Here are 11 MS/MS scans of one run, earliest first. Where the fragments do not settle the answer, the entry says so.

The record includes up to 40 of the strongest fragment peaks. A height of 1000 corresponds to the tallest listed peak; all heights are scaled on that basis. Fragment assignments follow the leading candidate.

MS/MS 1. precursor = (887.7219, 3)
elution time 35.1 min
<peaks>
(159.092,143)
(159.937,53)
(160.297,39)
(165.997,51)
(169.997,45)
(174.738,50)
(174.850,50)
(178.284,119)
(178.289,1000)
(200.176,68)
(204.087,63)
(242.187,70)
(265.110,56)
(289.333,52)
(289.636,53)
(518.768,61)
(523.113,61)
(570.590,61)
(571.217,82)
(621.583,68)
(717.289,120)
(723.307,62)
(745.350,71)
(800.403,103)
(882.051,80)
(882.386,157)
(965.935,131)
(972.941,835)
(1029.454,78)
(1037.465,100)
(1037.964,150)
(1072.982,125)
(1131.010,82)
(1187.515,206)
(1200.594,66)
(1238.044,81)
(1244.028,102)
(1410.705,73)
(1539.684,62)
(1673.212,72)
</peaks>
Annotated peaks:
ion	m/z
immonium W	159.092
y9++	518.768
b5-NH3	571.217
b6	717.289
y7	800.403
parent-NH3+++	882.051
parent-NH3+++ M+1	882.386
y17++	972.941
y18++	1037.465
y18++ M+1	1037.964
y19++	1072.982
y21++	1187.515
y22++	1238.044
b22++	1244.028
Assignment: WTDNAEPTE(me)DSSDYHVTTSQHAR
Estimated confidence: speculative
Runners-up: WTDNAEPTEDSSD(me)YHVTTSQHAR [speculative]; WTDNAEPTED(me)SSDYHVTTSQHAR [speculative]

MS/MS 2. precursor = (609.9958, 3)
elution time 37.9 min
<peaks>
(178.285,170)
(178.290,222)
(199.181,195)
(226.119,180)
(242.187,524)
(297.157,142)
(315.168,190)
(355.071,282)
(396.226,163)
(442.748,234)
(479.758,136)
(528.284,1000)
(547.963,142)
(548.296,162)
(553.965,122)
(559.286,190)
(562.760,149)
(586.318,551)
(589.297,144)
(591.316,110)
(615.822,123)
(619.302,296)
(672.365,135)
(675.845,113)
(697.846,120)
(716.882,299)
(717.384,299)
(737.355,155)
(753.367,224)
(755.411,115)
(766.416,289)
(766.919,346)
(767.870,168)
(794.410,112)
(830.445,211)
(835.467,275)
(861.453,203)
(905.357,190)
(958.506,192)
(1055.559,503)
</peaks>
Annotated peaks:
ion	m/z
b3	297.157
b4	396.226
y8++	479.758
y9++	528.284
y14+++	553.965
b5	559.286
y15+++	586.318
int PQVYT	589.297
y12++	716.882
y12++ M+1	717.384
b7-H2O	755.411
y13++	766.416
y13++ M+1	766.919
y14++	830.445
y7	861.453
y8	958.506
y9	1055.559
Assignment: APQVYTIPPPKE(me)QM(ox)AK
Estimated confidence: speculative
Runners-up: APQVYTIPPPK(me)EQM(ox)AK [speculative]

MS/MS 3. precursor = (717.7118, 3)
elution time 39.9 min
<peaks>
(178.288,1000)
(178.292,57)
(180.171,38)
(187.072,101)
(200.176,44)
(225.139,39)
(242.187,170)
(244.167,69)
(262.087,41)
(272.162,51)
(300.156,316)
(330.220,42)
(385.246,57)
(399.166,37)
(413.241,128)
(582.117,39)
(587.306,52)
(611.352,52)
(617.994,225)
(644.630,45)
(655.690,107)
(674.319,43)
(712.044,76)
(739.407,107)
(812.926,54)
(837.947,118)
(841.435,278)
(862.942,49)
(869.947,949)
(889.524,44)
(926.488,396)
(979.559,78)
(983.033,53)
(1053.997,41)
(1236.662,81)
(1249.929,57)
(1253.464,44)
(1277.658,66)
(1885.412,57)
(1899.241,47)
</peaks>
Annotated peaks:
ion	m/z
b2	187.072
y2	244.167
int GGM(ox)	262.087
a3	272.162
b3	300.156
a4	385.246
b4	413.241
y6	611.352
y18+++	617.994
y19+++	655.690
b7	674.319
y14++	739.407
y15++	812.926
y17-CH4SO++	837.947
y16++	841.435
y17++	869.947
y18++	926.488
y9	979.559
y19++	983.033
y11	1236.662
Assignment: GEILGGM(ox)AAVEQPE(me)KPAAQPK
Estimated confidence: fair
Runners-up: GEILGGM(ox)AAVEQPEK(me)PAAQPK [speculative]
Protein's organism: Escherichia coli

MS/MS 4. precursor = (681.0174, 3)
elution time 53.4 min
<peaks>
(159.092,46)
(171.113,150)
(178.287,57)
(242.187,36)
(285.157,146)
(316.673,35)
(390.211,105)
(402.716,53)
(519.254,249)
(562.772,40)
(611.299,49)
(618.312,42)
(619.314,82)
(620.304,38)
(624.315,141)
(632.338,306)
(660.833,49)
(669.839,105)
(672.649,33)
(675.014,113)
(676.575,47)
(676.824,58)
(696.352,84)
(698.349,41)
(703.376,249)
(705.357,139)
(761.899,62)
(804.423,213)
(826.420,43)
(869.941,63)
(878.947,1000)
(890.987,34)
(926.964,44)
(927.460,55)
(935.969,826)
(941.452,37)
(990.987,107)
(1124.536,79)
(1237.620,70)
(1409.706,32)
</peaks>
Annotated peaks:
ion	m/z
b2	171.113
b3	285.157
y5++	316.673
y3	390.211
y7++	402.716
y4	519.254
b10++	562.772
b11++	619.314
y16+++	624.315
y5	632.338
b12-H2O++	660.833
b12++	669.839
parent-H2O+++	675.014
b13-H2O++	696.352
y6	703.376
b13++	705.357
b14++	761.899
y7	804.423
b15++	826.420
b16++	869.941
y15++	878.947
b17++	926.964
y16-NH3++	927.460
y16++	935.969
b10	1124.536
b11	1237.620
b13	1409.706
Assignment: AVNPNIRDDELTAIESNR(me)
Estimated confidence: fair
Runners-up: AVNPNIRDDELTAIE(me)SNR [speculative]
Protein's organism: Escherichia coli

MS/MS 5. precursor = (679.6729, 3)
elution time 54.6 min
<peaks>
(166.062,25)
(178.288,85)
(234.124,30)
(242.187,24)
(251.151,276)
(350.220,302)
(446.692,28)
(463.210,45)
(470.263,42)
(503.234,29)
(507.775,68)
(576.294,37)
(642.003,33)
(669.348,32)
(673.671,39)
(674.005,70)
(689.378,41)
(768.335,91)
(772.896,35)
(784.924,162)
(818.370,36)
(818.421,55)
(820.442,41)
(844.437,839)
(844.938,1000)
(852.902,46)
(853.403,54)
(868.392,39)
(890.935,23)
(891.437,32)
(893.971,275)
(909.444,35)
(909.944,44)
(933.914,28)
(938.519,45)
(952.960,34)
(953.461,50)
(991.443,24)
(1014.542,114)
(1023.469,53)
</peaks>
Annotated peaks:
ion	m/z
b7-H2O++	446.692
y3	463.210
b8-H2O++	503.234
y8++	507.775
y4	576.294
parent-H2O+++	673.671
parent-NH3+++	674.005
y5	689.378
y6	818.421
y14++	890.935
y14++ M+1	891.437
y8	1014.542
b8	1023.469
Assignment: E(me)LC(cam)QNHNIPVELIQC(cam)R
Estimated confidence: tentative

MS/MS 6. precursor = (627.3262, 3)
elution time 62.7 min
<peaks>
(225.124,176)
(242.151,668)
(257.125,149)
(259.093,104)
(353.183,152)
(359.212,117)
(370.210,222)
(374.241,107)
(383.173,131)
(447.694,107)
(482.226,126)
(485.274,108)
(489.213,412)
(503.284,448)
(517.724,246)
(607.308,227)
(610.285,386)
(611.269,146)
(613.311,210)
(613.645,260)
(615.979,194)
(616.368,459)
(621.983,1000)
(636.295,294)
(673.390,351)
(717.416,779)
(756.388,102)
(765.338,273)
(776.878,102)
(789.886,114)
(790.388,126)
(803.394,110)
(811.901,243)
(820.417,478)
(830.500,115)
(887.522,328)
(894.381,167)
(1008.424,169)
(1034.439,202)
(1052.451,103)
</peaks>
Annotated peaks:
ion	m/z
b2-NH3	225.124
b2	242.151
b3-NH3	353.183
y6++	359.212
b3	370.210
y3	374.241
y4-H2O	485.274
y4	503.284
y5	616.368
y6	717.416
y7	830.500
y8	887.522
Assignment: LQQIEEETGLTIEQVK and a sodium ion in place of a proton (+21.982 Da), position not fixed by the fragments
Estimated confidence: good
Protein's organism: Escherichia coli

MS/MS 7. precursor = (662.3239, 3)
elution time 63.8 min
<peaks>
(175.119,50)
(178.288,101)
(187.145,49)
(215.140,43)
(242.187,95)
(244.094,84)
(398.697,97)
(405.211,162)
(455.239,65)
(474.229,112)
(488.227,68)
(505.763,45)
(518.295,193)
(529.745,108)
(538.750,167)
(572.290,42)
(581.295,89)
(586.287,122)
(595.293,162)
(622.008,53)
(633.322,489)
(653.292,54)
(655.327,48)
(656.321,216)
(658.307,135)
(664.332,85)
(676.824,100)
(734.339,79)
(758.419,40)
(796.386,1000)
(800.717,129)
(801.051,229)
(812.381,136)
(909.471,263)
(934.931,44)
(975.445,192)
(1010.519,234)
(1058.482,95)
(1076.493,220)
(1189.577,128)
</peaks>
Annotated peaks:
ion	m/z
y1	175.119
int TL-CO	187.145
int TL	215.140
b2	242.187
y6++	398.697
y3	405.211
y7++	455.239
b9++	488.227
y8++	505.763
y4	518.295
b10-H2O++	529.745
b10++	538.750
b11-H2O++	586.287
b11++	595.293
y5	633.322
y11-H2O++	655.327
parent-H2O+++	656.321
b6	658.307
y11++	664.332
b12++	676.824
b13++	734.339
y6	796.386
b8	812.381
y7	909.471
b9	975.445
y8	1010.519
b10-H2O	1058.482
b10	1076.493
b11	1189.577
Assignment: LKDGEDPGYTLYDLSE(me)R
Estimated confidence: good
Mods: methylation on E16
Formula: C87H133N21O32
Error: +3.7 ppm
Matched intensity: 83%
Protein's organism: Escherichia coli

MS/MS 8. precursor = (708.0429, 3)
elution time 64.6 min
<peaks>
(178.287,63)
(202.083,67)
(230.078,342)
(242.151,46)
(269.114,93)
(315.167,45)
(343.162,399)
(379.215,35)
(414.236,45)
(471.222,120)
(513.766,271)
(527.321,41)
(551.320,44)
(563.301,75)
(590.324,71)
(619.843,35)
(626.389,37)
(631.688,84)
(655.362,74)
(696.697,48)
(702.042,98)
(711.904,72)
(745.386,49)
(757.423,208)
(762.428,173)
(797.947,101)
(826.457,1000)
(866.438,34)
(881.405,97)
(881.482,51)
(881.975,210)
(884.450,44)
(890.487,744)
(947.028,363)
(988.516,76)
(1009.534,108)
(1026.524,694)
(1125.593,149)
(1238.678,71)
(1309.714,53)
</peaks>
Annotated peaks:
ion	m/z
a2	202.083
b2	230.078
int LQ	242.151
a3	315.167
b3	343.162
y6++	379.215
b4	471.222
y9++	513.766
y10++	563.301
y11++	619.843
y18+++	631.688
y12++	655.362
parent-H2O+++	702.042
y13++	711.904
y6	757.423
y14++	762.428
y15++	797.947
y16++	826.457
b9-H2O	866.438
y17-H2O++	881.482
y17-NH3++	881.975
b9	884.450
y17++	890.487
y18++	947.028
b19++	988.516
y9	1026.524
y10	1125.593
y11	1238.678
y12	1309.714
Assignment: NDLQGATLAIVPGDPDRVE(me)K
Estimated confidence: tentative
Runners-up: NDLQGATLAIVPGDPDR(me)VEK [speculative]; NDLQGATLAIVPGDPD(me)RVEK [speculative]
Protein's organism: Escherichia coli

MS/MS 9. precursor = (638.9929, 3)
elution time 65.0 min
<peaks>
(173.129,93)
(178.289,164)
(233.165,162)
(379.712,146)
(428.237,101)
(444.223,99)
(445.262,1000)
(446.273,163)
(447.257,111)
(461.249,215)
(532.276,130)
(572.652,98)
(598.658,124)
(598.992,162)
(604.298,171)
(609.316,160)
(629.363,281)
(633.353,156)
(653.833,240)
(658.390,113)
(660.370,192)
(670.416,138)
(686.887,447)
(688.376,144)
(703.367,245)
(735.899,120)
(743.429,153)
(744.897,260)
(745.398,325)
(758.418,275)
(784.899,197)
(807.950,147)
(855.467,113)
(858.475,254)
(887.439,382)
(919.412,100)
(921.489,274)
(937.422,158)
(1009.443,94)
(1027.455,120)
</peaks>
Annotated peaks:
ion	m/z
y5	658.390
Assignment: MHELSLC(cam)QSAVEIIQR selected as M+1
Estimated confidence: tentative
Runners-up: HGLHEYLQTQVVYLQS [speculative]

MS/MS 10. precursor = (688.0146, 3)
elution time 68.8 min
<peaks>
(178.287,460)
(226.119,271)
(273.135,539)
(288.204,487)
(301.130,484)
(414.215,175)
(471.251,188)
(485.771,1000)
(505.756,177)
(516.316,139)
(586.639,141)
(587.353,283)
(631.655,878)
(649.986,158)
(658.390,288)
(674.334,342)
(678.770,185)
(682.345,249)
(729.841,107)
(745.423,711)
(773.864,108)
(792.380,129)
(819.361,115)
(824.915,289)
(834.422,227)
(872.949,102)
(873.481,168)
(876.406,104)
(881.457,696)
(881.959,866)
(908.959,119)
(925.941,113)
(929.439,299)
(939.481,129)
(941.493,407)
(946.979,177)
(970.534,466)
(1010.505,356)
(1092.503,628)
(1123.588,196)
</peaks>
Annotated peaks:
ion	m/z
int PQ	226.119
a2	273.135
y2	288.204
b2	301.130
b3	414.215
y9++	485.771
y4	516.316
y5	587.353
y6	658.390
parent-NH3+++	682.345
y7	745.423
b13++	773.864
y14++	824.915
y15-NH3++	872.949
y8	873.481
y15++	881.457
y15++ M+1	881.959
b7	929.439
y9	970.534
b8	1092.503
Assignment: NWIDKE(me)EYPQSAAIDLR
Estimated confidence: speculative
Runners-up: NWIDKEE(me)YPQSAAIDLR [speculative]; NWID(me)KEEYPQSAAIDLR [speculative]; NWIDK(me)EEYPQSAAIDLR [speculative]

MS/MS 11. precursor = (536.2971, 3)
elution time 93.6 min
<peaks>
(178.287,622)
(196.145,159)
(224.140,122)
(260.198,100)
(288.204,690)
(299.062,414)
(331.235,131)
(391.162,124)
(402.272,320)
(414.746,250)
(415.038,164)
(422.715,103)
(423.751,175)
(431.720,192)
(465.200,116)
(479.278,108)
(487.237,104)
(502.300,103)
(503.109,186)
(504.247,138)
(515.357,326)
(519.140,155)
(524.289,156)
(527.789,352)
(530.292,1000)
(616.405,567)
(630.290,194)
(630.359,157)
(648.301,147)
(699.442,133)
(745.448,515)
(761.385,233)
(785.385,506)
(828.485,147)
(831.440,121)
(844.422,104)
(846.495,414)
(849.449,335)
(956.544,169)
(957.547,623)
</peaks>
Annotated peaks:
ion	m/z
y2	260.198
y3	331.235
b3	391.162
y4	402.272
y8-H2O++	414.746
y8++	423.751
b4	504.247
y5	515.357
parent-H2O+++	530.292
y6	616.405
b6-H2O	630.290
b6	648.301
y7	745.448
b7	761.385
y8-H2O	828.485
b8-H2O	844.422
y8	846.495
Assignment: FN(deam)QIGSLTETLAAIK
Estimated confidence: good
Runners-up: FNQ(deam)IGSLTETLAAIK [speculative]
Mods: deamidation on N2
Formula: C72H119N17O24
Error: +5.0 ppm
Matched intensity: 46%
Protein's organism: Escherichia coli

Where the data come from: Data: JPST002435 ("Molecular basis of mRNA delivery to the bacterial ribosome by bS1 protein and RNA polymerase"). organism=Escherichia coli. Whole-cell cross-linking of E. coli, RpoB pull-down, digestion, peptide size-exclusion chromatography fractionation; LC-MS/MS on Orbitrap Fusion Lumos. Conditions of this sample: fraction: peptide SEC fraction 9. Proteins were cut into peptides with trypsin. For these measurements the instrument was Orbitrap Fusion Lumos and fragmentation was done by HCD.